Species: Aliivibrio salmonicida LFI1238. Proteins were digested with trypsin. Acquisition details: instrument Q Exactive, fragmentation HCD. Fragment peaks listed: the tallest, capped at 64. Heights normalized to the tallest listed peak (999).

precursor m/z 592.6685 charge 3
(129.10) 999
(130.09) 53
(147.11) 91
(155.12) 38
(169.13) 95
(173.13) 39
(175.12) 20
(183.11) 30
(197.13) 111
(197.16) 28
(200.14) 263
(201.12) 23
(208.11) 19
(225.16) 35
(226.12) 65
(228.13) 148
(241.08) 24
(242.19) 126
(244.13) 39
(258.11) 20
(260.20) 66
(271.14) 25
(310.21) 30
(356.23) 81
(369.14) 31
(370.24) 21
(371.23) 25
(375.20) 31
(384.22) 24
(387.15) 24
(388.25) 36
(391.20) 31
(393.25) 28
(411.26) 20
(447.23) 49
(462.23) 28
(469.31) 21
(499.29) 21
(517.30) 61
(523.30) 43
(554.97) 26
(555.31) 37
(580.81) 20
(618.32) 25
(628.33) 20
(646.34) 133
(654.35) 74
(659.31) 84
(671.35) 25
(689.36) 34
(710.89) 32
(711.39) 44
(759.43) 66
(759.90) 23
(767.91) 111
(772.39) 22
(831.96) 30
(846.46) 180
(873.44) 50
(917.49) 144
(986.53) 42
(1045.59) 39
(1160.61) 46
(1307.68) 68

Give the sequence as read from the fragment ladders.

Precursor (3+) at m/z 592.6685: neutral mass 1774.984 Da.

Here is the y series, read from the C-terminus and starting from water plus a proton (19.018):
y1 147.11: +128.09 = K
y2 260.20: +113.09 = L/I
y3 388.25: +128.05 = Q
y4 517.30: +129.05 = E
y5 646.34: +129.04 = E
y6 759.43: +113.09 = L/I
y7 846.46: +87.03 = S
y8 917.49: +71.03 = A
y9 1045.59: +128.10 = K
y10 1160.61: +115.02 = D
y11 1307.68: +147.07 = F
From the last y ion to the whole peptide (MH+): 468.31 = an unread stretch

b series, N-terminal end first, starting from the mass of a proton (1.007):
b2 242.19: +241.18 = a mass that would fit K + L/I
b3 356.23: +114.04 = N
b4 469.31: +113.08 = L/I

Result: (241.18 Da)NLFDKASLEEQLK, incomplete where a mass is shown. Each L may be isoleucine.

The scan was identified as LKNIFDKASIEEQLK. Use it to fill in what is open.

241.18 = LK (calculated 241.179)
Peptide mass: 1774.983 Da (calculated).

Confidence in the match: high, 99%
Labelled peaks: y1-18 = 129.10; y7 = 846.46; y8 = 917.49; y5 = 646.34; b2 = 242.19; y13(2+) = 767.91; y1 = 147.11; b3 = 356.23; y11(2+) = 654.35; y11 = 1307.68; y2 = 260.20; y6 = 759.43; y4 = 517.30; y1-17 = 130.09; y10 = 1160.61; y12(2+) iso1 = 711.39; y9(2+) = 523.30; y9 = 1045.59; y14(3+) iso1 = 555.31; y3 = 388.25; b2-17 = 225.16; y12(2+) = 710.89; EEQ-18 internal = 369.14; NIF internal = 375.20; FDK internal = 391.20; y14(2+) = 831.96; FDKA internal = 462.23; y14(3+) = 554.97; y3-17 = 371.23; EEQ internal = 387.15; b4 = 469.31; y4-18 = 499.29; y3-18 = 370.24; y5-18 = 628.33; y10(2+) = 580.81